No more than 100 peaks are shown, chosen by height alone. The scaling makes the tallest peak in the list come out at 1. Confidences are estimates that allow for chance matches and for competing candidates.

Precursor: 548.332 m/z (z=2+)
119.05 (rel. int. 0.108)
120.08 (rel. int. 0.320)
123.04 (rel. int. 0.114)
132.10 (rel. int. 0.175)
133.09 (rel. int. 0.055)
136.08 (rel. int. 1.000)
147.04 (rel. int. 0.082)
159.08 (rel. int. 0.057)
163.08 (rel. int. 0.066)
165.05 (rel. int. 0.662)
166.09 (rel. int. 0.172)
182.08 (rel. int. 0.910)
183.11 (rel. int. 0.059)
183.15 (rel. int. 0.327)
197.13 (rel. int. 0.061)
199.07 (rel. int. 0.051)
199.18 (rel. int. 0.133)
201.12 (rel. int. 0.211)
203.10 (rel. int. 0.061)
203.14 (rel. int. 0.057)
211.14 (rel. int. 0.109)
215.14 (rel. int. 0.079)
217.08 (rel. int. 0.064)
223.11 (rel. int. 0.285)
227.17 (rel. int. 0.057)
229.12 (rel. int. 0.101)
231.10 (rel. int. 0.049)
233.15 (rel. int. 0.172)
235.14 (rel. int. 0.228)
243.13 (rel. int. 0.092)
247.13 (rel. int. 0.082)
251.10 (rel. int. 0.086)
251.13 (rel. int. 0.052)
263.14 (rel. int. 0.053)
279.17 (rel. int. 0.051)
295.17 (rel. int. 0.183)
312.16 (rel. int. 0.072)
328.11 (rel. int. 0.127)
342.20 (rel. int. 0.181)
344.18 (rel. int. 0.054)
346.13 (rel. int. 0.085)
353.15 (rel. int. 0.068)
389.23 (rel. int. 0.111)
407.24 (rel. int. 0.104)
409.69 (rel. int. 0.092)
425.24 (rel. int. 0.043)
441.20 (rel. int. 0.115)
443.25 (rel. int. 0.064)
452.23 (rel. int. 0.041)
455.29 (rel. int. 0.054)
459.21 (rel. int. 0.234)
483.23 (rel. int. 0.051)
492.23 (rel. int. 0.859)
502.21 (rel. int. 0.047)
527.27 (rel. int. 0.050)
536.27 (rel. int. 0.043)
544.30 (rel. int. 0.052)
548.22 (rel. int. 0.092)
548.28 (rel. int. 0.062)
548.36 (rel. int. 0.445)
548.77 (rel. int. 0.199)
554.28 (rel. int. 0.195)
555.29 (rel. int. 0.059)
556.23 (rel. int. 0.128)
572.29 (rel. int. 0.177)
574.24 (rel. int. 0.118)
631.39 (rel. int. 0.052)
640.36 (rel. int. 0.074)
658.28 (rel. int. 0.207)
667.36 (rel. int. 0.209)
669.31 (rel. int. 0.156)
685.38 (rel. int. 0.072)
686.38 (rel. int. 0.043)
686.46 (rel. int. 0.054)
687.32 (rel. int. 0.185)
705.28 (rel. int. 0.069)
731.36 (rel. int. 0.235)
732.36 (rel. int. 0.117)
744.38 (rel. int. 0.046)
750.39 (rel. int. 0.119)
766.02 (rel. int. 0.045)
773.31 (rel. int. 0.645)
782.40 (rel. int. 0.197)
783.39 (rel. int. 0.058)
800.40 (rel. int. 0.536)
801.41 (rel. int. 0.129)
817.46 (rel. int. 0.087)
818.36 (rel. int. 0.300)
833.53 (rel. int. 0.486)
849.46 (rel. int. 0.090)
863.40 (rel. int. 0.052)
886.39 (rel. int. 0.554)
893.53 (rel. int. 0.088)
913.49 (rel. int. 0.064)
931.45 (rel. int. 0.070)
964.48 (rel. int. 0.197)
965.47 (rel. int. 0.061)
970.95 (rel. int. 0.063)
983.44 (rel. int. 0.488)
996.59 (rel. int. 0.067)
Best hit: VYFTRIIAI (98%)
Elemental formula: C54H86N12O12
Calculated monoisotopic mass: 1094.6488 Da
Share of listed intensity explained: 17%
Bonds covered: 6 of 8
Neutral mass: 1094.649 Da
Stretches of unproven order: T4-R5
Peaks accounted for: y1 at 132.10 | y2 at 203.14 | y6 at 686.46 | y7 at 833.53 | y8 at 996.59 | b2 at 263.14 | b5 at 667.36 | b7 at 893.53 | a2 at 235.14 | Imm-F at 120.08 | Imm-Y at 136.08

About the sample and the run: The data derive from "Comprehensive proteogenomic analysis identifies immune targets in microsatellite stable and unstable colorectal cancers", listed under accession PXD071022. Sample origin: Homo sapiens. Enzyme: none (no digestion step). Instrument = Orbitrap Ascend.